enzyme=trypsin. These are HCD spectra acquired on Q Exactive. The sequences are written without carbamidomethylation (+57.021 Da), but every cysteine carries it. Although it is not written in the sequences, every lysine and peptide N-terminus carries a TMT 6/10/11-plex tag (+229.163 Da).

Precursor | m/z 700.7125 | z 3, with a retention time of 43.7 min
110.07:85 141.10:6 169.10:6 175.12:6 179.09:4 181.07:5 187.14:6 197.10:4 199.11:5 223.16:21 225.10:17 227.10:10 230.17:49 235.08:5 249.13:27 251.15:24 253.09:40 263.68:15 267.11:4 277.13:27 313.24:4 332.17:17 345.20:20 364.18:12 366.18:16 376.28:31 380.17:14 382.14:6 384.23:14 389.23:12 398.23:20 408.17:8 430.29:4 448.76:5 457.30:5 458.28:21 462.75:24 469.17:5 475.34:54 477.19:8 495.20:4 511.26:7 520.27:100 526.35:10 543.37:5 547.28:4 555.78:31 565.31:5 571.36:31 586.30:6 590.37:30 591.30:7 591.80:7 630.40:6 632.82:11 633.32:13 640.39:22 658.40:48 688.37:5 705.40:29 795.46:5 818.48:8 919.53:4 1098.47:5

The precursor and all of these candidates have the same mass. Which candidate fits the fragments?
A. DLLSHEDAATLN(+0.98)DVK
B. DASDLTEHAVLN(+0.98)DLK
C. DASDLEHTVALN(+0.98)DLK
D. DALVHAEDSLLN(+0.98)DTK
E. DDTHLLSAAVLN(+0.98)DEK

The peptide is DLLSHEDAATLN(+0.98)DVK (A). Matched b and y fragment ions: 16 for A, 2 for B, 2 for C, 3 for D and 3 for E.

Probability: 99%
Labelled peaks: b7^2 (520.27), imm. H (110.07), y2 (475.34), whole tag (230.17), b4 (658.40), b8^2 (555.78), y1 (376.28), b3 (571.36), y3 (590.37), y4 (705.40), b6^2 (462.75), b4-H2O (640.39), b2 (458.28), b5^2 (398.23), b1 (345.20), internal SH (225.10), b10-H2O^2 iso1 (633.32), b5-H2O^2 (389.23), b10-H2O^2 (632.82), y5 (818.48), b7-H2O^2 (511.26), b9^2 iso1 (591.80), b9^2 (591.30), internal HED (382.14), a4 (630.40), a3 (543.37), internal SHED (469.17), y4-NH3 (688.37), b5 (795.46), a2 (430.29), y6 (919.53), internal HE (267.11), internal SH-CO (197.10)